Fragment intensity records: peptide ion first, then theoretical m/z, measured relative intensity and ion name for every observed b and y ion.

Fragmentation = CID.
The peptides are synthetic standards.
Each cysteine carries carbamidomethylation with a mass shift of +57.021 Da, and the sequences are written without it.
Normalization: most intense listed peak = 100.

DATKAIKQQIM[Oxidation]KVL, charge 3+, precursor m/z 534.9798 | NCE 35
180.136	1	y3²⁺
187.071	6	b2
231.170	11	y2
244.129	1	b5²⁺
288.119	6	b3
300.671	1	b6²⁺
310.196	1	y5²⁺
359.265	4	y3
374.225	1	y6²⁺
416.214	4	b4
428.748	1	b8²⁺
438.255	6	y7²⁺
487.251	10	b5
502.302	20	y8²⁺
506.301	22	y4
549.319	3	b10²⁺
558.844	11	y9²⁺
594.363	40	y10²⁺
600.335	28	b6
619.385	10	y5
658.410	32	y11²⁺
686.884	100	b12²⁺
708.934	28	y12²⁺
728.430	21	b7
736.419	62	b13²⁺
744.453	3	y13²⁺
747.443	6	y6
856.489	2	b8
875.502	2	y7
984.547	1	b9
1003.597	1	y8
1097.631	3	b10
1116.681	1	y9
1187.718	1	y10
1244.667	1	b11

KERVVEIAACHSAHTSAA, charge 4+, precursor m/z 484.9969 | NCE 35
161.092	10	y2
204.799	1	b5³⁺
248.124	3	y3
257.161	1	b4²⁺
258.145	1	b2
261.124	1	y8³⁺
279.138	1	y6²⁺
285.508	1	b7³⁺
306.695	3	b5²⁺
309.187	1	b8³⁺
314.468	1	y9³⁺
332.866	1	b9³⁺
338.147	2	y10³⁺
349.172	7	y4
361.826	1	y11³⁺
371.216	5	b6²⁺
391.183	4	y8²⁺
399.521	4	y12³⁺
414.246	17	b3
427.758	13	b7²⁺
431.896	57	b11³⁺
442.535	9	y13³⁺
460.907	27	b12³⁺
463.277	100	b8²⁺
471.198	6	y9²⁺
475.558	3	y14³⁺
484.586	1	b13³⁺
486.231	1	y5
498.795	9	b9²⁺
506.717	5	y10²⁺
513.314	4	b4
530.272	32	b14³⁺
542.235	11	y11²⁺
557.268	8	y6
560.614	6	y16³⁺
563.955	22	b15³⁺
592.965	17	b16³⁺
598.777	15	y12²⁺
603.628	39	y17³⁺
612.383	4	b5
644.300	17	y7
647.340	5	b11²⁺
663.299	9	y13²⁺
690.856	2	b12²⁺
712.833	2	y14²⁺
726.375	9	b13²⁺
741.425	2	b6
762.367	1	y15²⁺
781.359	4	y8
794.904	5	b14²⁺
840.418	1	y16²⁺
845.428	1	b15²⁺
854.509	1	b7
924.463	1	b17²⁺
925.547	1	b8
941.389	1	y9
996.584	1	b9
1012.427	1	y10
1083.464	1	y11
1156.614	1	b10
1451.742	1	b13

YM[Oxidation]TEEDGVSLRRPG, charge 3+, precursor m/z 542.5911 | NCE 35
173.092	1	y2
243.151	1	y4²⁺
299.693	1	y5²⁺
311.106	9	b2
329.193	1	y3
343.209	1	y6²⁺
412.154	2	b3
421.254	20	y8²⁺
478.767	5	y9²⁺
485.294	1	y4
543.289	1	y10²⁺
598.378	1	y5
607.810	12	y11²⁺
649.290	18	b11²⁺
658.334	100	y12²⁺
670.239	1	b5
685.410	1	y6
727.341	1	b12²⁺
731.851	11	y13²⁺
784.479	1	y7
785.266	2	b6
841.500	1	y8
842.287	1	b7
941.356	1	b8
956.527	1	y9
1028.388	1	b9
1315.660	1	y12

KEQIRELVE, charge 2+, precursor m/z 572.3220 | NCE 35
247.129	6	y2
250.147	1	b4²⁺
258.145	3	b2
323.182	1	y5²⁺
328.198	1	b5²⁺
360.213	1	y3
379.724	1	y6²⁺
386.203	1	b3
392.719	3	b6²⁺
443.753	1	y7²⁺
449.261	17	b7²⁺
489.255	1	y4
498.795	100	b8²⁺
499.287	100	b4
508.275	4	y8²⁺
645.357	10	y5
655.389	6	b5
758.441	9	y6
784.431	6	b6
886.499	26	y7
897.515	11	b7
996.584	8	b8
1015.542	37	y8

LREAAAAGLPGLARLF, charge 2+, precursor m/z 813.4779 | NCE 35
270.192	6	b2
279.170	2	y2
399.235	5	b3
427.248	1	b9²⁺
435.271	3	y3
470.272	3	b4
472.290	1	y9²⁺
475.775	1	b10²⁺
504.285	2	b11²⁺
506.309	4	y4
541.309	5	b5
543.327	1	y11²⁺
560.827	1	b12²⁺
596.346	2	b13²⁺
612.346	6	b6
614.364	1	y13²⁺
619.393	2	y5
674.396	100	b14²⁺
676.414	4	y6
683.383	21	b7
730.938	22	b15²⁺
740.405	100	b8
756.936	17	y15²⁺
773.467	64	y7
853.489	60	b9
886.551	8	y8
943.572	31	y9
950.542	2	b10
1007.563	9	b11
1014.609	31	y10
1085.647	26	y11
1120.647	10	b12
1156.684	16	y12
1191.684	10	b13
1227.721	22	y13
1347.786	1	b14
1356.763	29	y14

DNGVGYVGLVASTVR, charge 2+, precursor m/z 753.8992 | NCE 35
230.077	2	b2
274.187	2	y2
287.099	7	b3
373.232	1	y7²⁺
375.235	10	y3
386.167	8	b4
401.743	1	y8²⁺
443.188	2	b5
451.277	1	y9²⁺
462.267	42	y4
532.809	1	y10²⁺
533.304	46	y5
561.319	5	y11²⁺
606.252	5	b6
610.854	3	y12²⁺
632.373	35	y6
639.364	11	y13²⁺
696.386	1	y14²⁺
705.320	17	b7
745.457	19	y7
762.342	1	b8
802.478	100	y8
875.426	11	b9
901.547	53	y9
974.494	16	b10
1045.531	24	b11
1064.610	14	y10
1121.631	70	y11
1132.563	7	b12
1220.700	3	y12
1233.611	1	b13
1277.721	2	y13
1332.679	1	b14